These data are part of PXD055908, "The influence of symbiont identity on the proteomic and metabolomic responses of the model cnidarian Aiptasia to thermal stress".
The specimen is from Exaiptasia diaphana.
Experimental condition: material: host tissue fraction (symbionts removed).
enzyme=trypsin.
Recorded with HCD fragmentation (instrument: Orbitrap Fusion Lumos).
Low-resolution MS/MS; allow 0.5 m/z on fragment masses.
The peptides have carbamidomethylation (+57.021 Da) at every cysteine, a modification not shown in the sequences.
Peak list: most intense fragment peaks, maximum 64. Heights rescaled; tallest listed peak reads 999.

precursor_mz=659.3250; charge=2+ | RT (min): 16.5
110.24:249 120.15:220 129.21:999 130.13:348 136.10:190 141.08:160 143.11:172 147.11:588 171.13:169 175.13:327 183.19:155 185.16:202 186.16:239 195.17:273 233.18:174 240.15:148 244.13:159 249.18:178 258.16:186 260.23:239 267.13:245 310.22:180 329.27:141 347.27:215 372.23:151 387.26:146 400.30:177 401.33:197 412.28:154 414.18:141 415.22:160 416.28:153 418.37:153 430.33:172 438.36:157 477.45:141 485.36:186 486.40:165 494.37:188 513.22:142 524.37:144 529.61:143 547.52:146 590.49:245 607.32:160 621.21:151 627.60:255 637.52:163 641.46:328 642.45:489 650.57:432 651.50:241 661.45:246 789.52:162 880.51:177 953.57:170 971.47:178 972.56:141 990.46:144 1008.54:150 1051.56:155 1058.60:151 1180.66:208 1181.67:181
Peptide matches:
* HGDKDEFAASLK 99%
PTMs: none | Elemental formula: C57H88N16O20 | Theoretical neutral mass: 1316.6361 Da | Precursor error: -0.5 ppm | Matched intensity: 36% | Bond coverage: 8 of 11 | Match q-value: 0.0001 | Residues whose order the peaks leave open: D5-A8
Labelled peaks: 120.15 [imm(F)]; 129.21 [y1-H2O]; 147.11 [y1]; 195.17 [b2]; 260.23 [y2]; 310.22 [b3]; 329.27 [y3-H2O]; 347.27 [y3]; 400.30 [y4-H2O]; 418.37 [y4]; 438.36 [b4]; 650.57 [p-H2O++]; 880.51 [y8]; 971.47 [b9]; 972.56 [b9 iso1]; 1008.54 [y9]; 1058.60 [b10]; 1180.66 [y11]; 1181.67 [y11 iso1]